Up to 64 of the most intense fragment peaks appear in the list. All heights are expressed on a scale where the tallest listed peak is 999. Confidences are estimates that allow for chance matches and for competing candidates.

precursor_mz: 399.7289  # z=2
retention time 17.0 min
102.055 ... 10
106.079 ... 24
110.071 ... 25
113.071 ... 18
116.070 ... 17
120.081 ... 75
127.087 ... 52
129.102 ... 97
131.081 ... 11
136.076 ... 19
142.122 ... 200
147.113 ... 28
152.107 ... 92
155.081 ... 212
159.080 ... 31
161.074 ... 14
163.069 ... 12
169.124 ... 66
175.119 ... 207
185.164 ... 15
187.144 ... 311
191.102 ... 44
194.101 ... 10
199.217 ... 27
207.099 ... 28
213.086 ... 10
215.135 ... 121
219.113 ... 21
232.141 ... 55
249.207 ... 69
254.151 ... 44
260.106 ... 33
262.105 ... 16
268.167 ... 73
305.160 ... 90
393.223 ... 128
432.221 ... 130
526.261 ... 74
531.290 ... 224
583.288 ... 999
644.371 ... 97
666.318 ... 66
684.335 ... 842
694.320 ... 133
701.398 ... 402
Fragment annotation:
| m/z | ion |
|---|---|
| 175.12 | y1 +R |
| 232.14 | y2 +G |
| 432.22 | y4 +AE |
| 531.29 | y5 +V |
| 644.37 | y6 +I |
| 701.40 | y7 +G |
| 155.08 | b2 +PG |
| 268.17 | b3 +I |
| 127.09 | a2 |
| 102.06 | imm E |
Sequence: PGIVAEGR (confidence 99%)
Mods: none
Molecular formula: C34H59N11O11
Mass error: +4.6 ppm
Neutral mass: 797.443 Da
Cleavage: one end was not made by the enzyme
Residues whose order the peaks leave open: A5-E6

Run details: The digestion used trypsin.